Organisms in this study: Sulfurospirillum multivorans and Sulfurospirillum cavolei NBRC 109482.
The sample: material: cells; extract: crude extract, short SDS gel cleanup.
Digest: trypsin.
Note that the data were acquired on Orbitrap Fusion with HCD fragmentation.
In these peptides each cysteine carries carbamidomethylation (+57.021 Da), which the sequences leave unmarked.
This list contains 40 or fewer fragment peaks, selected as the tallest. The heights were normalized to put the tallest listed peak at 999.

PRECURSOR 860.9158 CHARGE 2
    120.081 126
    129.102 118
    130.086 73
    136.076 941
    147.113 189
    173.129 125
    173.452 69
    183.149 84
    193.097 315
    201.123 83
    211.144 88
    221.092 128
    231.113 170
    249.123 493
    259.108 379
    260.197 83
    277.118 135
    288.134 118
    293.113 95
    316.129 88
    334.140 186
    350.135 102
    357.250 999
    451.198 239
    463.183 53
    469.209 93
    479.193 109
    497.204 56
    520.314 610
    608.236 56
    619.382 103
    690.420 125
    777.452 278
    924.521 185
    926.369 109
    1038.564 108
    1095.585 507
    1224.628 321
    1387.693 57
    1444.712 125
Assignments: [(357.250, "y3"), (136.076, "imm. Y"), (520.314, "y4"), (1095.585, "y10"), (249.123, "a2"), (259.108, "b2-H2O"), (1224.628, "y11"), (193.097, "internal GY-CO"), (777.452, "y7"), (147.113, "y1"), (334.140, "b3"), (924.521, "y8"), (277.118, "b2"), (221.092, "internal GY"), (120.081, "imm. F"), (690.420, "y6"), (1444.712, "y13"), (129.102, "y1-H2O"), (479.193, "b4-H2O"), (926.369, "b8-H2O"), (1038.564, "y9"), (619.382, "y5"), (350.135, "internal GYE"), (293.113, "internal YE"), (469.209, "a4"), (316.129, "b3-H2O"), (211.144, "internal PL"), (183.149, "internal PL-CO"), (260.197, "y2"), (130.086, "y1-NH3"), (1387.693, "y12"), (608.236, "b5-H2O"), (497.204, "b4")]
Candidate: EFGYEGNFSAVYPLK
How sure: confident, 99%
PTMs: none | Formula: C82H113N17O24 | Explained intensity: 90% | Protein: Arginine decarboxylase (speA, A0AA86AM01) | Species: Sulfurospirillum multivorans | Precursor neutral mass: 1719.817 Da | Order not fixed by the main ion series: E1-F2